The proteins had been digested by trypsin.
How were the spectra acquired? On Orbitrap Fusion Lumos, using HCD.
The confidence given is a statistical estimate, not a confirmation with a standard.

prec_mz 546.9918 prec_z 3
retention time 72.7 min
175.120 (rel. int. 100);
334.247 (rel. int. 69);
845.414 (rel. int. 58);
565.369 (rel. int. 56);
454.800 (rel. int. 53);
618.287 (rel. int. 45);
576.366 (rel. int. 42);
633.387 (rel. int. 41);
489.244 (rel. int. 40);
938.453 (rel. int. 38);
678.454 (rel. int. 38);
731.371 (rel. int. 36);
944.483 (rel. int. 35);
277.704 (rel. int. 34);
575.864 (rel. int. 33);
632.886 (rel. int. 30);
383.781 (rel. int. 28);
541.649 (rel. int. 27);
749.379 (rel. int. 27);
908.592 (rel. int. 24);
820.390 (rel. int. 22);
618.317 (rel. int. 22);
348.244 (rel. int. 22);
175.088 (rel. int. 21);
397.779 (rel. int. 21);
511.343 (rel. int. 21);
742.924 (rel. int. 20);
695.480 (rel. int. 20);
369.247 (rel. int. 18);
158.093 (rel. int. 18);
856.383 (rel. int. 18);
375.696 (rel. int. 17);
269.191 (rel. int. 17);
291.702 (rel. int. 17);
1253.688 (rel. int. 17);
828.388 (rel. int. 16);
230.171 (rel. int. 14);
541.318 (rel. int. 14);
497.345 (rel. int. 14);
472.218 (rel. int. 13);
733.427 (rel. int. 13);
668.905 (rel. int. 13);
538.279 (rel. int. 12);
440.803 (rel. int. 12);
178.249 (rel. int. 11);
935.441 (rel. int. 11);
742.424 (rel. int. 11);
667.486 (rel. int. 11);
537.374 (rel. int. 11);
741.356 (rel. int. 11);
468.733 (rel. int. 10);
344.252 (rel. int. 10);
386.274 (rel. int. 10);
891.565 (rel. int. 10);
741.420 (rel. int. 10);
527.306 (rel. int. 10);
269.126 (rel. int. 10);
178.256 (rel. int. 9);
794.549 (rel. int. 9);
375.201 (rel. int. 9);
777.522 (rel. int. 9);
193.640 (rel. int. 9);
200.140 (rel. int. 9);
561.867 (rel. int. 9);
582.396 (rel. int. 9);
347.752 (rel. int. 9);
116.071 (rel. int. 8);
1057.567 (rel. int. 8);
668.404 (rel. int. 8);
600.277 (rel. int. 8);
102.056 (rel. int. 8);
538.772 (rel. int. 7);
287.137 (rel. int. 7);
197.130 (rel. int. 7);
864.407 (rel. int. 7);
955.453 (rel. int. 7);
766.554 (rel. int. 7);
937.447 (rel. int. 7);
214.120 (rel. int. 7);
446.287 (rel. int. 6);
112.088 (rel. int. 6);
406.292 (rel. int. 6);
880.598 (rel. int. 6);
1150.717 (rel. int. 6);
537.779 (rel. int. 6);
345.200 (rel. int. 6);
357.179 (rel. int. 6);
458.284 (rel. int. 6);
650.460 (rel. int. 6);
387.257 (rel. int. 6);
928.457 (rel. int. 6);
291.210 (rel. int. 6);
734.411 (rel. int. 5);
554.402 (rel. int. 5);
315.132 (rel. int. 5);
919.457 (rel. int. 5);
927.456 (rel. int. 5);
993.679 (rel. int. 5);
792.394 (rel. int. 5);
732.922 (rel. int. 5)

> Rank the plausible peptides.
(tmt)-RPVIVNLENAER (confidence 99%)

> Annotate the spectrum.
175.120 [y1], 845.414 [y7], 565.369 [b3-NH3], 454.800 [b6(2+)], 618.287 [y5], 576.366 [b8(2+) iso1], 633.387 [b9(2+) iso1], 489.244 [y4], 678.454 [b4-NH3], 731.371 [y6], 944.483 [y8], 575.864 [b8(2+)], 632.886 [b9(2+)], 541.649 [p-NH3(3+) iso1], 908.592 [b6], 348.244 [b4(2+)], 397.779 [b5(2+)], 511.343 [b7(2+)], 695.480 [b4], 158.093 [y1-NH3], 291.702 [b3(2+)], 1253.688 [y11], 828.388 [y7-NH3], 230.171 [tag ion], 541.318 [p-NH3(3+)], 472.218 [y4-NH3], 668.905 [b10(2+) iso1], 667.486 [a4], 386.274 [b1], 891.565 [b6-NH3], 794.549 [b5], 375.201 [y3], 777.522 [b5-NH3], 193.640 [b1(2+)], 582.396 [b3], 1057.567 [y9], 668.404 [b10(2+)], 600.277 [y5-H2O], 102.056 [immonium E], 287.137 [y2-NH3], 197.130 [internal PV], 766.554 [a5], 214.120 [internal VN], 446.287 [b6-NH3(2+)], 112.088 [immonium R-NH3], 880.598 [a6], 1150.717 [b8], 357.179 [internal NLE], 928.457 [y8-NH3 iso1], 554.402 [a3], 315.132 [internal ENA], 927.456 [y8-NH3], 732.922 [b11(2+)]

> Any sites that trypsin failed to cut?
No, none.